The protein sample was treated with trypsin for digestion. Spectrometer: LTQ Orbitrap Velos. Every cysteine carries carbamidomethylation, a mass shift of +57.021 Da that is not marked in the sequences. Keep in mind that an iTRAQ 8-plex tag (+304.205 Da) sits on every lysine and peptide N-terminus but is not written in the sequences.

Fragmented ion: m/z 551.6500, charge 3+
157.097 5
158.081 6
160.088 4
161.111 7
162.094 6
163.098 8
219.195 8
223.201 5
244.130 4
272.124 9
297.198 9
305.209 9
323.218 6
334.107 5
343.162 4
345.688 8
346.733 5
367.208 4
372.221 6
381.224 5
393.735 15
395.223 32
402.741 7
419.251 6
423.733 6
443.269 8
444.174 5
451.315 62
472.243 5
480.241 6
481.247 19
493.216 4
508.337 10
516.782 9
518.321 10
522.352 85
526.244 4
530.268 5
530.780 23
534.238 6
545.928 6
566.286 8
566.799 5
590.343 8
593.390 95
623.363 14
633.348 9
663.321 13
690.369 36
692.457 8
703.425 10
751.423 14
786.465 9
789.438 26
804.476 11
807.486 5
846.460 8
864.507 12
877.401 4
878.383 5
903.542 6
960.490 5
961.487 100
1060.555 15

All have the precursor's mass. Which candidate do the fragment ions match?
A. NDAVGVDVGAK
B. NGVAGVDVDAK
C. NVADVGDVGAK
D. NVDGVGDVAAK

NVDGVGDVAAK, labeled D. b and y ions matched: 3 for A, 3 for B, 4 for C and 16 for D.

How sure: 99%
Matched peaks: 157.10 -> internal-GV, 272.12 -> internal-VDG, 297.20 -> y3++, 305.21 -> tag ion, 343.16 -> internal-GDVA, 346.73 -> y4++, 419.25 -> b1, 451.32 -> y1, 518.32 -> b2, 522.35 -> y2, 593.39 -> y3, 633.35 -> b3, 690.37 -> b4, 692.46 -> y4, 789.44 -> b5, 807.49 -> y5, 846.46 -> b6, 864.51 -> y6, 961.49 -> b7, 1060.56 -> b8